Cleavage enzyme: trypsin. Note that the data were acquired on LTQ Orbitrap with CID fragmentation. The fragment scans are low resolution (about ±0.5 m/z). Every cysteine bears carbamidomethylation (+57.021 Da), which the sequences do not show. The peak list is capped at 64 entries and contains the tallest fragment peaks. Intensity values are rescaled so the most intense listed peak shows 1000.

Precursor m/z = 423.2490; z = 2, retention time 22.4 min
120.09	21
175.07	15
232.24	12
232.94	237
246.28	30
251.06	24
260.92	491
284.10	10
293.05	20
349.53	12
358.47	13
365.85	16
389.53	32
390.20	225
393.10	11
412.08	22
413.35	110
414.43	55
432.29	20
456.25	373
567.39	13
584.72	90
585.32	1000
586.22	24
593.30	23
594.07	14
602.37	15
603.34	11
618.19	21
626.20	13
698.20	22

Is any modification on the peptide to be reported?
No.

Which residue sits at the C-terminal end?
Arginine [R].

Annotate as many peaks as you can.
175.07: y1 +R; 246.28: y2 +A; 456.25: y4 +PI; 585.32: y5 +E; 390.20: b3 +FIE; 232.94: a2; 586.22: y5 isotope

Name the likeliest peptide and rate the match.
FIEPIAR (highly likely)

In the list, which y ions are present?
y1, y2, y4 and y5.

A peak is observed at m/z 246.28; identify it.
m/z 246.28 is identified as y2, representing the last 2 residues (AR), charge 1+.